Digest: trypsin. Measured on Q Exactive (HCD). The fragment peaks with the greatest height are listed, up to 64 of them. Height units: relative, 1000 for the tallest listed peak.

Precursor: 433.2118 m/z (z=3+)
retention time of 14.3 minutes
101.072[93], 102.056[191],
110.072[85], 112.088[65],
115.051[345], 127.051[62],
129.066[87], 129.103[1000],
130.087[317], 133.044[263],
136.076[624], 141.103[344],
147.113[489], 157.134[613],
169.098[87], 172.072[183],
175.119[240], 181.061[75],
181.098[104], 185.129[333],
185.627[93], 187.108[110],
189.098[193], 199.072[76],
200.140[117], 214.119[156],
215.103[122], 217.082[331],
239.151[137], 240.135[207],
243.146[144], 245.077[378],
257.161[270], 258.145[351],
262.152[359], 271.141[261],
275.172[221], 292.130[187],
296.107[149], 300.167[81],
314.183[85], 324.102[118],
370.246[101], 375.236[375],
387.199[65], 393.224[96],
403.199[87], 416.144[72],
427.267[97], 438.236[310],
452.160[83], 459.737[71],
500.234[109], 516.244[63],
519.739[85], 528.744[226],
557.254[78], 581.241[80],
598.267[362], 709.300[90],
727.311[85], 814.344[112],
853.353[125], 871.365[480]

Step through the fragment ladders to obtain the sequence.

The precursor's neutral mass is 1296.614 Da, given m/z 433.2118 and charge 3+.

The y-ion series, read from the C-terminus, with a start of 19.018 (water plus a proton):
y1 147.113: +128.095 = K
y2 275.172: +128.059 = Q
y3 438.236: +163.064 = Y
y4 598.267: +160.031 = C(+57.02)
y5 727.311: +129.044 = E
y6 814.344: +87.033 = S
y7 871.365: +57.021 = G
From the final y ion to the whole peptide (MH+): 426.26 = a gap (residues unknown)

The b series is read from the N-terminus and starts from a proton (1.007):
b2 185.129: +184.122 = a gap that may be A + L/I (this step gives no order)
b(n) 427.267: +242.138 = a gap that may be E + L/I, or K + N (this step gives no order)

Reading, N- to C-terminus: <184.122><242.138>GSEC[+57.0215]YQK (unresolved stretches are given as masses).

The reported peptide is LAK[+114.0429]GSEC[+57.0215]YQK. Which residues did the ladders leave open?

184.122: LA, 184.121 by calculation
242.138: K[+114.0429], 242.138 by calculation
Whole peptide: calculated 1296.613 Da, measured 1296.614.

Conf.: very high
Peak labels:
ion	m/z
imm Q	101.072
imm E	102.056
y1-18	129.103
y1-17	130.087
imm C(cam)	133.044
imm Y	136.076
y1	147.113
a2	157.134
b2	185.129
y2-18	257.161
y2-17	258.145
y2	275.172
int K[+114.0429]GS	387.199
b3	427.267
y3	438.236
int C[+57.0215]YQ	452.160
int K[+114.0429]GSE	516.244
y8^2	557.254
y4-17	581.241
y4	598.267
y5-18	709.300
y5	727.311
y6	814.344
y7-18	853.353
y7	871.365